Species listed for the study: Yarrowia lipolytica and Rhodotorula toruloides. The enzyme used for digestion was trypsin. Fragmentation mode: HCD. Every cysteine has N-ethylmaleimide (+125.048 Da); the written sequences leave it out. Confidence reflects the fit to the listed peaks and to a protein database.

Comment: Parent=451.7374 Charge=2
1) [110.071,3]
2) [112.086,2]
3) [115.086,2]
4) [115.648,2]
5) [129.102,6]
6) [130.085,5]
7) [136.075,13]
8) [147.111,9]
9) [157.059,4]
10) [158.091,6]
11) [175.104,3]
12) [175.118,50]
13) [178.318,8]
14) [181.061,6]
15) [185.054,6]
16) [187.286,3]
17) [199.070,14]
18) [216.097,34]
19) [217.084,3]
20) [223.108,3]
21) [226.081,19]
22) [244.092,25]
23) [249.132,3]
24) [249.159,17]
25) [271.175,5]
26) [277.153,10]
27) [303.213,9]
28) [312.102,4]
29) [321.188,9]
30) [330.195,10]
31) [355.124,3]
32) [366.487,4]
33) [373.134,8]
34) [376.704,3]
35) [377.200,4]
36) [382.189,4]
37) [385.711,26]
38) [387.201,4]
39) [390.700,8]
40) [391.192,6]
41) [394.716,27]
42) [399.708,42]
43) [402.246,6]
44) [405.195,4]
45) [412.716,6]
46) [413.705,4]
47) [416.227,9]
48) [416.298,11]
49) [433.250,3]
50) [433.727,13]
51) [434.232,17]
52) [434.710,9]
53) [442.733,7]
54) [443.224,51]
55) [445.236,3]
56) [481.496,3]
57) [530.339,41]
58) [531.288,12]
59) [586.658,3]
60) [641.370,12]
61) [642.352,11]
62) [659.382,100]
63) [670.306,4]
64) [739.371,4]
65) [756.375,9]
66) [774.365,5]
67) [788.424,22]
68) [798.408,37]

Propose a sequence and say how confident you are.
NEENIRK
Confidence: 99%

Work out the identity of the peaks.
112.086  R-NH3 immonium
129.102  y1-H2O+
130.085  y1-NH3+
147.111  y1+
216.097  a2+
226.081  b2-H2O+
244.092  b2+
303.213  y2+
321.188  y5-H2O++
330.195  y5++
355.124  b3-H2O+
373.134  b3+
385.711  y6-H2O++
394.716  y6++
416.298  y3+
442.733  precursor-H2O++
443.224  precursor-NH3++
530.339  y4+
641.370  y5-H2O+
642.352  y5-NH3+
659.382  y5+
788.424  y6+

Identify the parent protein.
Chromatin modification-related protein EAF3 (FGENESH: predicted gene_9.269, A0A0K3CK49, Rhodotorula toruloides), residues 1014 to 1020 (shared; other genes: 3).

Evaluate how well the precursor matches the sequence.
We calculate m/z 451.7381, so the error is -1.7 ppm.

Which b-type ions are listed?
b2 and b3.